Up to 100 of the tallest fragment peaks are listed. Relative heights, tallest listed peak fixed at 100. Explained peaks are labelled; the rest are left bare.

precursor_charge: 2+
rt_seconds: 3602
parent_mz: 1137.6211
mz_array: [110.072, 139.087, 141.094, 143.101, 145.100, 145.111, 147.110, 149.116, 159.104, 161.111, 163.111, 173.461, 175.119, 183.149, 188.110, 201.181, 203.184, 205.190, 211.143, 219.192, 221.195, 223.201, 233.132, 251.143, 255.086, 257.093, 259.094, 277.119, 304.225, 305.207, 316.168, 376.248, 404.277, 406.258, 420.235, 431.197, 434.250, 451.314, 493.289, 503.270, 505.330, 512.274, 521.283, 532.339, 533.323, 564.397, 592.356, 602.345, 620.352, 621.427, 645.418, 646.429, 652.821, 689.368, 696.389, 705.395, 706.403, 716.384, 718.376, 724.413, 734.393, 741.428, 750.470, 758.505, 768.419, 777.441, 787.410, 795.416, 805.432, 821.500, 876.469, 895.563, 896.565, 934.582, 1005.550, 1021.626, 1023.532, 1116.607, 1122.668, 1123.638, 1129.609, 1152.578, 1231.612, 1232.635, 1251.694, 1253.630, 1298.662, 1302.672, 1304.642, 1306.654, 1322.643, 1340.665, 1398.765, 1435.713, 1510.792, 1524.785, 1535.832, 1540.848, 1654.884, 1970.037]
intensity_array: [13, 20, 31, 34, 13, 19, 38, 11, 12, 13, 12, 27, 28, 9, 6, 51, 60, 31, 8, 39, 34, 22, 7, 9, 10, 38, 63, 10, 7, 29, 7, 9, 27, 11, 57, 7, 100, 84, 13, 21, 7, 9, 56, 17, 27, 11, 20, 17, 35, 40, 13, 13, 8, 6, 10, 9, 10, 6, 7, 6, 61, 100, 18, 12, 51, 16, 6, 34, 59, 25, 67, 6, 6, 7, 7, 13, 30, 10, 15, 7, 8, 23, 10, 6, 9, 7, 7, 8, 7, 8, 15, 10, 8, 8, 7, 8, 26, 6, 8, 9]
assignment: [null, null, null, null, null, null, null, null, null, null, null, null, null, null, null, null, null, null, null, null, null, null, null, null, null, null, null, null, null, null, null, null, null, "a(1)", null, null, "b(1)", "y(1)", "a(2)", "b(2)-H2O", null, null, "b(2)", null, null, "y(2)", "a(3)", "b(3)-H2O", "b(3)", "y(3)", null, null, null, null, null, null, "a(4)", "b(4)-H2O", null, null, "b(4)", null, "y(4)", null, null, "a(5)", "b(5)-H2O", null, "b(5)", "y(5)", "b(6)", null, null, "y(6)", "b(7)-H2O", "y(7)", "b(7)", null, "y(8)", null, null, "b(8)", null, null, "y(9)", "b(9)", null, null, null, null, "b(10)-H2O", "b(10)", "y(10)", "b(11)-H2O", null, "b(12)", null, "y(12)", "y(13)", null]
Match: (itraq8)-ESVNAAFETSLAEGLK(itraq8) - 0.99
Elemental formula: C86[13C]14H164N24[15N]2O33
Calculated monoisotopic mass: 2273.2365 Da
Mass error: -3.9 ppm
Bonds covered: 15 of 15
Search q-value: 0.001
Measured neutral mass: 2273.228 Da
Order not shown by the fragments: none

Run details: Species sampled: Sus scrofa domesticus. Sample details: run type: fraction series; strain: Duroc x Landrace x Large White crossbred; material: longissimus dorsi skeletal muscle; multiplexed diets: control (1.31% lysine), lysine deficiency (0.83% lysine), lysine rescue, pooled reference; fraction: 12. Digestion: trypsin. Peptides were fragmented with HCD and the spectra were recorded on Orbitrap Fusion.